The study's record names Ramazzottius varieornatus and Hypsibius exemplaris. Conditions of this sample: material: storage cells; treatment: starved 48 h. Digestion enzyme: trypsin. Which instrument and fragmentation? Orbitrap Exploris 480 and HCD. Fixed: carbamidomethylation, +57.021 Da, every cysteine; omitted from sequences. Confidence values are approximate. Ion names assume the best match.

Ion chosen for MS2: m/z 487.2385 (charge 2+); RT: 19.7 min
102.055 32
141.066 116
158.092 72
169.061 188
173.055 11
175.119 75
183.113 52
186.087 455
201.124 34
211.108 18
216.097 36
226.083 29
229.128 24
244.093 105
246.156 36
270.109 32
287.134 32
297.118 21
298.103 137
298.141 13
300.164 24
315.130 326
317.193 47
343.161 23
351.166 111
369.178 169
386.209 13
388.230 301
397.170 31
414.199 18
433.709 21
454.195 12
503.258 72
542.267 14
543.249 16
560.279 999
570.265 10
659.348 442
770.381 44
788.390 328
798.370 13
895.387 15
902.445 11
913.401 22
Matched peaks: 560.279 y6 | 186.087 b2 | 659.348 y7 | 788.390 y8 | 315.130 b3 | 388.230 y4 | 169.061 b2-17 | 298.103 b3-17 | 244.093 internal NE | 175.119 y1 | 158.092 a2 | 503.258 y5 | 317.193 y3 | 770.381 y8-18 | 246.156 y2 | 216.097 internal NE-28 | 287.134 a3 | 102.055 E immonium | 397.170 b4-17 | 226.083 internal NE-18 | 229.128 y2-17 | 300.164 y3-17 | 343.161 internal NEV | 297.118 b3-18 | 414.199 b4 | 543.249 y6-17 | 542.267 y6-18 | 454.195 b5-17 | 173.055 internal GD
Proposed peptide: ANEVGDAAAR (confidence 99%)
Theoretical neutral mass: 972.4625 Da | Precursor mass error: -0.0 ppm | Intensity explained: 86% | Protein's organism: Ramazzottius varieornatus | Neutral mass: 972.462 Da | Order not fixed by the main ion series: A1-N2